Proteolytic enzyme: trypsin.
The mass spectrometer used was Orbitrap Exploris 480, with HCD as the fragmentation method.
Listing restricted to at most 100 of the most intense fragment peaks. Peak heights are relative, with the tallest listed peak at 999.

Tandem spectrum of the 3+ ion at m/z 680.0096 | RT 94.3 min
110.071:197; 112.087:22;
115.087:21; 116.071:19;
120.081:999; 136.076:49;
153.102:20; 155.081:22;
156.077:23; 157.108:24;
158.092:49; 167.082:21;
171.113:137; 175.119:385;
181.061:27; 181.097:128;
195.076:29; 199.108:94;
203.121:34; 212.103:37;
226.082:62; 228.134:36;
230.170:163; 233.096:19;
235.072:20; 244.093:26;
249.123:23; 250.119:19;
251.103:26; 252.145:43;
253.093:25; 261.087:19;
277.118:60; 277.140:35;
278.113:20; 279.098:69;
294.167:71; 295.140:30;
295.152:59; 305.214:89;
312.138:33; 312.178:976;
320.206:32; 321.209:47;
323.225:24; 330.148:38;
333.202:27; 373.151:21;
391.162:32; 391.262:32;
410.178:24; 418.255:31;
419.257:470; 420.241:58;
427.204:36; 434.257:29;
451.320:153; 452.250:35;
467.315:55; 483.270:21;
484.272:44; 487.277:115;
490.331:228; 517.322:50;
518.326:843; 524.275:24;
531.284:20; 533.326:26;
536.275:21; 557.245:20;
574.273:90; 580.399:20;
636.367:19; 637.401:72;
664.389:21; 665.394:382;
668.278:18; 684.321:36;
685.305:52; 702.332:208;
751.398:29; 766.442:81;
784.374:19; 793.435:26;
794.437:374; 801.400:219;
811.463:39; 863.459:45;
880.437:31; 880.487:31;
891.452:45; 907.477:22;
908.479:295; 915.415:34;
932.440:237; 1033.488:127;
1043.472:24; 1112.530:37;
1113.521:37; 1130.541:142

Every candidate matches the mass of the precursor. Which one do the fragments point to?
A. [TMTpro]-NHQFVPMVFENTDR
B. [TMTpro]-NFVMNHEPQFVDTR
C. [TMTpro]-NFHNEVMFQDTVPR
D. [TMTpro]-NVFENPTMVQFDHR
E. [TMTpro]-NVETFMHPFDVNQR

Answer: D ([TMTpro]-NVFENPTMVQFDHR). b and y ion matches: 3 for A, 5 for B, 3 for C, 14 for D and 4 for E.

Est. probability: 0.99
Peak assignments: H immonium = 110.07; R-17 immonium = 112.09; F immonium = 120.08; y1-18 = 157.11; y1-17 = 158.09; internal PT-28 = 171.11; y1 = 175.12; internal PT-18 = 181.10; internal PT = 199.11; internal NP = 212.10; internal EN-18 = 226.08; internal VQ = 228.13; internal TM = 233.10; internal EN = 244.09; internal FE-28 = 249.12; internal DH = 253.09; internal FE = 277.12; y2-18 = 294.17; y2-17 = 295.15; intact tag = 305.21; internal PTM-18 = 312.14; y2 = 312.18; internal PTM = 330.15; internal FEN-18 = 373.15; internal FEN = 391.16; a1 = 391.26; y3-17 = 410.18; b1 = 419.26; y3 = 427.20; a2 = 490.33; b2 = 518.33; y4-17 = 557.25; y4 = 574.27; a3 = 637.40; b3 = 665.39; y5-18 = 684.32; y5-17 = 685.31; y5 = 702.33; a4 = 766.44; y6-17 = 784.37; b4 = 794.44; y6 = 801.40; a5 = 880.49; b5-17 = 891.45; b5 = 908.48; y7-17 = 915.42; y7 = 932.44; y8 = 1033.49; y9-18 = 1112.53; y9-17 = 1113.52; y9 = 1130.54